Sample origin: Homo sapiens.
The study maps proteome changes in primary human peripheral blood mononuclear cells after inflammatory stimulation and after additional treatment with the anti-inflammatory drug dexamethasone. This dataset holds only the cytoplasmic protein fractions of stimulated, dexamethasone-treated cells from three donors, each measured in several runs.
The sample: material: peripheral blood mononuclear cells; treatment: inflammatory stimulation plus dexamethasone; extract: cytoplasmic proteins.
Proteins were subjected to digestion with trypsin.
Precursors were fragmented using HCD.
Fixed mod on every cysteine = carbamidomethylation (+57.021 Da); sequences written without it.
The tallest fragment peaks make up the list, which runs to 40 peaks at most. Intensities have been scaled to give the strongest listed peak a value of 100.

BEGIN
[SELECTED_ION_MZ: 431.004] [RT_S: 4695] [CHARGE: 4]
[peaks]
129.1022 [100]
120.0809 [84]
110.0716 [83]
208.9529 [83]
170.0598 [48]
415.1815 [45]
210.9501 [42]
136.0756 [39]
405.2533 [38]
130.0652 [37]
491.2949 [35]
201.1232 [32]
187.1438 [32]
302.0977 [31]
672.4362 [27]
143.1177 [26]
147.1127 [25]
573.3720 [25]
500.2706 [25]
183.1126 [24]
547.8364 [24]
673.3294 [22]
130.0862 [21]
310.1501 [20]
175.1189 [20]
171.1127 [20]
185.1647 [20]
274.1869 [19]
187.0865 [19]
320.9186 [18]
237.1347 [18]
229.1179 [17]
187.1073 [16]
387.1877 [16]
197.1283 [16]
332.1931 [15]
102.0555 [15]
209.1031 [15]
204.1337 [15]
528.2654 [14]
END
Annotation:
y1: 147.1127
y2: 204.1337
y3: 332.1931
y5: 573.3720
y6: 672.4362
y7^2+: 405.2533
y9^2+: 491.2949
y10^2+: 547.8364
b2: 171.1127
b4: 415.1815
b5: 528.2654
y1-H2O: 129.1022
y1-NH3: 130.0862
y2-NH3: 187.1073
a2: 143.1177
a4: 387.1877
a5: 500.2706
internal-GED: 302.0977
internal-TAH: 310.1501
E immonium: 102.0555
H immonium: 110.0716
Peptide candidates:
* LGEDIVITAHVLKQGK (confidence 99%)
Molecular formula: C77H133N21O23; Calculated monoisotopic mass: 1719.9883 Da; Protein: Acyl-coenzyme A thioesterase 13 (ACOT13, Q9NPJ3); Residues: 96-111; Species: Homo sapiens; Neutral mass: 1719.987 Da